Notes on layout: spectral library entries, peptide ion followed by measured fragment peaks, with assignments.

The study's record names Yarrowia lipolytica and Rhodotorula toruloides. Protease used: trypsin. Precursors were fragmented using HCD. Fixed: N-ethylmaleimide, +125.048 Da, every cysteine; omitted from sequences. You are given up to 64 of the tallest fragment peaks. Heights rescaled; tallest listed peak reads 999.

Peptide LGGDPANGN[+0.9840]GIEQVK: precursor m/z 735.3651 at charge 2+
129.102 / 131 <y1-H2O>
136.735 / 83
175.118 / 143
178.322 / 999
343.161 / 247 <b4>
352.612 / 135
374.240 / 128 <y3>
466.880 / 103
540.025 / 114
555.773 / 224 <y11-NH3 2+>
564.287 / 707 <y11 2+>
625.292 / 149 <b7>
673.389 / 230 <y6>
726.851 / 201 <precursor-NH3 2+>
729.014 / 147
730.284 / 112
753.364 / 160
788.407 / 143 <y7>
831.388 / 163
845.432 / 376 <y8>
855.384 / 132
935.408 / 119
952.963 / 204
959.479 / 412 <y9>
985.462 / 122
1030.505 / 217 <y10>
1127.573 / 562 <y11>
Confidence: firm

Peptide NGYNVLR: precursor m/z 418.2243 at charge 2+
110.071 / 236
127.050 / 59
129.101 / 143
136.075 / 505 <Imm-Y>
144.076 / 150 <a2>
147.112 / 148
157.133 / 300
158.092 / 57 <y1-NH3>
172.071 / 193 <b2>
173.092 / 62
173.128 / 127
175.119 / 500 <y1>
178.321 / 119
183.113 / 57
185.128 / 235
193.097 / 111
201.124 / 57
218.150 / 256
231.077 / 103
249.160 / 45
254.150 / 71
273.088 / 124
276.097 / 47
288.203 / 254 <y2>
290.115 / 183
301.081 / 100
305.183 / 166
318.204 / 63
320.173 / 88
325.677 / 69
335.137 / 112 <b3>
338.182 / 51
347.174 / 55
360.188 / 73
364.311 / 47
366.199 / 49
375.870 / 128
387.273 / 265 <y3>
393.880 / 95
395.703 / 71
400.257 / 111
400.708 / 52
401.198 / 77
409.219 / 126 <precursor-H2O 2+>
427.159 / 47
450.250 / 160
460.242 / 88
484.291 / 222 <y4-NH3>
498.344 / 375
501.318 / 999 <y4>
501.392 / 53
546.301 / 131
559.312 / 63
579.297 / 149
635.402 / 59
649.340 / 50
650.334 / 560
664.382 / 462 <y5>
721.393 / 602 <y6>
722.374 / 96
731.390 / 850
731.511 / 56
750.237 / 45
834.808 / 50
Confidence: firm

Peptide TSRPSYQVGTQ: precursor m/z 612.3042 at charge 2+
110.071 / 29
113.070 / 28
118.879 / 26
130.049 / 292 <y1-NH3>
136.075 / 27 <Imm-Y>
147.075 / 934 <y1>
157.164 / 29
157.179 / 33
159.075 / 32 <int GT>
161.042 / 27
178.319 / 112
213.085 / 34
230.113 / 70 <y2-H2O>
248.123 / 332 <y2>
259.445 / 31
270.108 / 51
287.134 / 456 <y3-H2O>
305.144 / 154 <y3>
345.187 / 223 <b3>
356.142 / 33
386.202 / 116 <y4-H2O>
391.380 / 33
404.212 / 109 <y4>
410.701 / 191 <b7 2+>
460.237 / 69 <b8 2+>
488.744 / 82 <b9 2+>
538.779 / 52
539.269 / 125 <b10 2+>
594.291 / 119
594.785 / 124
603.298 / 617 <precursor-H2O 2+>
664.340 / 48 <a6>
692.335 / 141 <b6>
792.400 / 95 <a7>
820.395 / 810 <b7>
879.415 / 56 <y8>
891.468 / 490 <a8>
919.255 / 66
919.463 / 999 <b8>
920.448 / 40
948.481 / 58
976.484 / 529 <b9>
1033.506 / 125
1049.536 / 156 <a10>
1059.529 / 78 <b10-H2O>
1077.530 / 555 <b10>
Confidence: firm

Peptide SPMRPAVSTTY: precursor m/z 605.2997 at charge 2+
120.080 / 144
136.075 / 283 <Imm-Y>
145.097 / 109
157.097 / 102 <a2>
165.054 / 187
169.097 / 65 <int PA>
171.076 / 61
173.092 / 104
178.315 / 52
182.081 / 600 <y1>
185.092 / 153 <b2>
203.102 / 137 <int TT>
233.165 / 57
237.124 / 55
254.113 / 58
265.118 / 155 <y2-H2O>
268.166 / 58 <int PAV>
272.124 / 135
283.129 / 876 <y2>
320.161 / 134
348.156 / 103
356.201 / 69
370.200 / 221 <b7 2+>
384.176 / 53 <y3>
402.713 / 96
404.711 / 80 <b8-H2O 2+>
411.719 / 52
413.715 / 135 <b8 2+>
435.188 / 119
446.229 / 368
455.234 / 298 <b9-H2O 2+>
462.240 / 75
464.240 / 84 <b9 2+>
472.234 / 245 <b4>
482.757 / 75
492.249 / 57
496.753 / 189
505.275 / 78
505.759 / 656 <b10-H2O 2+>
514.765 / 117 <b10 2+>
574.284 / 62
578.287 / 53
587.290 / 558
640.323 / 185 <b6>
652.358 / 62 <int PMRPAV>
690.337 / 66
711.397 / 220 <a7>
738.366 / 50 <y7>
739.392 / 999 <b7>
777.374 / 382
798.429 / 105 <a8>
808.414 / 169 <b8-H2O>
826.423 / 593 <b8>
883.446 / 142
890.456 / 184
899.474 / 250 <a9>
909.461 / 457 <b9-H2O>
927.470 / 927 <b9>
984.492 / 121
1000.523 / 165 <a10>
1010.506 / 146 <b10-H2O>
1025.505 / 61 <y9>
1028.518 / 516 <b10>
1037.524 / 148
Confidence: firm

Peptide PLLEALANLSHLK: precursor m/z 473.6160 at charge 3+
110.070 / 92 <Imm-H>
120.080 / 49
129.101 / 54 <y1-H2O>
147.111 / 117 <y1>
178.313 / 94
183.148 / 521 <a2>
186.086 / 73 <int AN>
199.179 / 78 <int LL-CO>
200.138 / 55 <int NL-CO>
211.143 / 326 <b2>
215.138 / 92 <int LE-CO>
225.097 / 110 <int SH>
227.174 / 71 <int LL>
228.132 / 65 <int NL>
243.133 / 161 <int LE>
251.149 / 67 <int HL>
260.195 / 122 <y2>
299.190 / 58 <y5 2+>
314.170 / 217 <int LEA>
324.227 / 220 <b3>
338.181 / 130 <int LSH>
347.696 / 59 <y6-NH3 2+>
354.717 / 48
356.211 / 164 <y6 2+>
383.216 / 120 <y7-NH3 2+>
391.728 / 226 <y7 2+>
393.212 / 55
397.255 / 147 <y3>
407.266 / 64
411.222 / 78
427.255 / 75 <int LLEA>
435.260 / 80 <b4-H2O>
448.274 / 45 <y8 2+>
453.270 / 318 <b4>
467.610 / 48 <precursor-H2O 3+>
467.941 / 191 <precursor-NH3 3+>
483.790 / 104 <y9 2+>
484.287 / 742 <y4>
496.313 / 154 <a5>
506.296 / 64 <b5-H2O>
524.308 / 999 <b5>
539.308 / 65 <y10-H2O 2+>
548.308 / 84 <y10 2+>
565.310 / 68
580.331 / 69 <b11 2+>
595.343 / 58
597.372 / 450 <y5>
604.854 / 355 <y11 2+>
607.357 / 71
609.399 / 139 <a6>
636.343 / 55
637.391 / 630 <b6>
661.394 / 190 <y12 2+>
694.388 / 214 <y6-NH3>
708.430 / 215 <b7>
711.415 / 921 <y6>
722.385 / 106
765.425 / 218 <y7-NH3>
782.452 / 739 <y7>
805.446 / 55 <b8-NH3>
822.472 / 135 <b8>
895.538 / 155 <y8>
966.575 / 197 <y9>
1095.615 / 91 <y10>
Confidence: firm